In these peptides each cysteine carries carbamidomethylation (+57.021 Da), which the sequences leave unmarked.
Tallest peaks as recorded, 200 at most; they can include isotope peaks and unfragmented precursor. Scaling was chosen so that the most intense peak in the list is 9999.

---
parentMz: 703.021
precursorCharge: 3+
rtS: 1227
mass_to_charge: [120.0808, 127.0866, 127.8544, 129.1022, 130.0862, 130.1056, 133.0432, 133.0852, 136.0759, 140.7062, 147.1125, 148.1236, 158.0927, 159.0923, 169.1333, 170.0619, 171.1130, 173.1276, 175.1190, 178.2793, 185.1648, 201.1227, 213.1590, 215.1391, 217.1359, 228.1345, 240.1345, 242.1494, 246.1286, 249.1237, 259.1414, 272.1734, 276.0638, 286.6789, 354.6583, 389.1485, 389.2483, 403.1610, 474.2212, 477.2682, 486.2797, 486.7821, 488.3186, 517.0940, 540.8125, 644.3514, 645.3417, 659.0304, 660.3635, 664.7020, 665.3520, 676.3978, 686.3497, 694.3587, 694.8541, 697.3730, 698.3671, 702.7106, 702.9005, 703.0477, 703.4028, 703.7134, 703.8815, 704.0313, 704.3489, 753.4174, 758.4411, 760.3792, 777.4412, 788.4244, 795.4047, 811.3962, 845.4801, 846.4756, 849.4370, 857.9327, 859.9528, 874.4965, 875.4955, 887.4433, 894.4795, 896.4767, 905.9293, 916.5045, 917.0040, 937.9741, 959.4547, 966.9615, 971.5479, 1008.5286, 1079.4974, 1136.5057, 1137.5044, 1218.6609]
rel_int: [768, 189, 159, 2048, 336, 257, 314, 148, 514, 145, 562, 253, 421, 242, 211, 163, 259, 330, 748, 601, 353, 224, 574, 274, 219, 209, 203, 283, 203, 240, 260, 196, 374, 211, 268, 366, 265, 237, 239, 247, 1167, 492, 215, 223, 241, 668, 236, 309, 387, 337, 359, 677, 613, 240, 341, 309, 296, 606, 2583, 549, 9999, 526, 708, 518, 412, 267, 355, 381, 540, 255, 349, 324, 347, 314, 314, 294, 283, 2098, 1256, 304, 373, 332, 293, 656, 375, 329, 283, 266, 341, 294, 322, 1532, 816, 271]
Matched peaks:
874.4965: y8
1136.5057: b9
875.4955: y8 isotope
486.2797: y9++
1137.5044: b9 isotope
175.1190: y1
676.3978: y6
916.5045: y16++
777.4412: y7
136.0759: imm. Y
486.7821: y9++ isotope
158.0927: y1-NH3
917.0040: y16++ isotope
276.0638: b2
389.1485: b3
971.5479: y9
1079.4974: b8
133.0432: a1
859.9528: y15++
354.6583: b5++
966.9615: b17++
389.2483: y3
259.1414: y2-NH3
477.2682: y9-H2O++
488.3186: y4
286.6789: y5-NH3++
Top hit: CDLYRLEEGPPTSTVLTR
Est. probability: 0.99
PTMs: only the fixed ones
Molecular formula: C90H147N25O31S
Backbone bonds with an ion: 11 of 17
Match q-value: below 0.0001
Observed mass: 2106.041 Da
Order not shown by the fragments: C1-D2, Y4-R5, L6-E8, S13-T14, L16-T17

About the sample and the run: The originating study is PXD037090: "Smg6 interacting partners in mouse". The origin of the sample is Mus musculus. Experimental condition: material: chromatoid body from testis; genotype: control (Smg6 floxed, Ngn3-Cre negative); extract: DDX4 immunoprecipitation (chromatoid body isolation). Enzyme used for proteolysis: trypsin. Data were collected with HCD fragmentation on LTQ Orbitrap Elite.